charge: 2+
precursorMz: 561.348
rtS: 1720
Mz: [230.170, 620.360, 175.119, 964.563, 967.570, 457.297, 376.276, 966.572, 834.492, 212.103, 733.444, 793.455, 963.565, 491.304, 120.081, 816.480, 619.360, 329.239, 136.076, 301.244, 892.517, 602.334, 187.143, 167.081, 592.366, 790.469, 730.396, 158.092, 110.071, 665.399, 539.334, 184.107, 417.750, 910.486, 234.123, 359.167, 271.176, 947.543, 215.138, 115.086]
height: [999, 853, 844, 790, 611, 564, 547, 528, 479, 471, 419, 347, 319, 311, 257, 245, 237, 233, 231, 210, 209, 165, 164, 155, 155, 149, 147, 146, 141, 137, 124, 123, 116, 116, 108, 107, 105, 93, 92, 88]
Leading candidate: [+229.1629]-VQYITIR, probability 99%
Mods: a TMT 6/10/11-plex tag on the N-terminus | Elemental formula: C49[13C]4H89N12[15N]O13 | Theoretical neutral mass: 1120.6807 Da | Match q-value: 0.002 | Source protein: Follistatin-related protein 5 (FSTL5, Q8N475) | Protein's organism: Homo sapiens | Observed mass: 1120.681 Da | Residues the ladder does not order: none
Peak assignments: immonium Y 136.076 | y1-NH3 158.092 | y1 175.119 | internal IT-CO 187.143 | internal IT 215.138 | whole tag 230.170 | y2-NH3 271.176 | a1 301.244 | b1 329.239 | b2 457.297 | a3 592.366 | b3 620.360 | y5 665.399 | b4 733.444 | y6 793.455 | b5-H2O 816.480 | b5 834.492

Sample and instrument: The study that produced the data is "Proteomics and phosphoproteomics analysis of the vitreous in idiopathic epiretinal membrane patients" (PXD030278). Sampled organism(s): Homo sapiens. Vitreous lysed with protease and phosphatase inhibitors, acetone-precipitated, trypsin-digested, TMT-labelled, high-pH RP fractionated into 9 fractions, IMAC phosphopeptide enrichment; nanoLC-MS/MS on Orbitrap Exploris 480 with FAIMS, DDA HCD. The digesting enzyme was trypsin. Mass spectrometer: Orbitrap Exploris 480. Fragmentation method: HCD.